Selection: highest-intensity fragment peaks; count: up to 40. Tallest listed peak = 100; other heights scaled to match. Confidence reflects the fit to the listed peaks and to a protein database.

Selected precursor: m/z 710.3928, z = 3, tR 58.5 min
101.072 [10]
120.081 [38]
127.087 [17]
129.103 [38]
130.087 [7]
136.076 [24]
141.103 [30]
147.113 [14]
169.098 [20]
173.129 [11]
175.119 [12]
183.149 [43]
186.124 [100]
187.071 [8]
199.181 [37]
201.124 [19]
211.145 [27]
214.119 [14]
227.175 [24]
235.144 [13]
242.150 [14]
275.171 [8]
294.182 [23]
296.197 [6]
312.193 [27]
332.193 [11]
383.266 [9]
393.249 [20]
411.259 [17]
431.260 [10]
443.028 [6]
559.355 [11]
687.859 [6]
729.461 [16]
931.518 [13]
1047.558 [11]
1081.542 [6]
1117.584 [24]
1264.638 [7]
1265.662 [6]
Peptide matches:
1. NVPLTVIQFGESDGLKVGQK | 99%
Modifications: none
Intensity explained: 51%
Protein: Trypsin (FUT82_10710, A0A0B7GW20)
Residues: 170-189
Neutral mass: 2128.157 Da
Order not fixed by the main ion series: N1-V2, P3-F9, G10-E11, S12-D13, G14-L15
Peak labels:
m/z 101.072: Q immonium
m/z 120.081: F immonium
m/z 129.103: y1-H2O
m/z 130.087: y1-NH3
m/z 147.113: y1
m/z 186.124: a2
m/z 214.119: b2
m/z 275.171: y2
m/z 294.182: internal PLT-H2O
m/z 312.193: internal PLT
m/z 332.193: y3
m/z 411.259: internal VPLT
m/z 431.260: y4
m/z 559.355: y5
m/z 687.859: y13-H2O^2
m/z 729.461: y7
m/z 931.518: y9
m/z 1117.584: y11

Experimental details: Recorded for this sample: material: cell pellet. For digestion, trypsin was used. Spectrometer: Q Exactive.